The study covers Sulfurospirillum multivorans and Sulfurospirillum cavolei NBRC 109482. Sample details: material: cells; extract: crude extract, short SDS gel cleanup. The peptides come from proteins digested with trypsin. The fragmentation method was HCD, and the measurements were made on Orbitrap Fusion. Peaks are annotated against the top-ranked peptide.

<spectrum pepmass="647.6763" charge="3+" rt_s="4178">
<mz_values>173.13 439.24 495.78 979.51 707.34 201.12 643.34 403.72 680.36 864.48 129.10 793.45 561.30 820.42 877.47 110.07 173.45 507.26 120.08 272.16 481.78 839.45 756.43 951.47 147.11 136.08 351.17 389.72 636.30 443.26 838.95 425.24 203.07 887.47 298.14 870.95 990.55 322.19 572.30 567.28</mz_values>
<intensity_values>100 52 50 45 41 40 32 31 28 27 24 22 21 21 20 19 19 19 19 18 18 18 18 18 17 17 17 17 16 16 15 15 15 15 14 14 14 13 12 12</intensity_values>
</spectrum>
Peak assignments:
173.13 → a2
439.24 → b8²⁺
495.78 → b9²⁺
707.34 → y7
201.12 → b2
643.34 → y7-CH4SO
403.72 → b7²⁺
129.10 → y1-H2O
561.30 → b10²⁺
820.42 → y8
877.47 → b8
110.07 → immonium H
507.26 → y5
120.08 → immonium F
272.16 → b3
839.45 → y16-CH4SO²⁺ 13C
756.43 → y8-CH4SO
951.47 → y9
147.11 → y1
351.17 → y3
636.30 → y6
443.26 → y5-CH4SO
838.95 → y16-CH4SO²⁺
887.47 → y9-CH4SO
870.95 → y16²⁺
990.55 → b9
322.19 → ALH internal
572.30 → y6-CH4SO
Match: SIALHFHALMIAEGVGM[Oxidation]K, firm, 99%
Molecular formula: C87H141N23O23S2 | Calculated monoisotopic mass: 1940.0012 Da | Explained intensity: 74% | Cleavages seen: 11 of 17 | Source protein: Aldehyde oxidoreductase (SMUL_2101, A0AA86AMD8) | Residues: 388-405 | Taxon: Sulfurospirillum multivorans | Measured neutral mass: 1940.007 Da | Residues the ladder does not order: S1-I2, L4-H7, G14-V15, G16-M17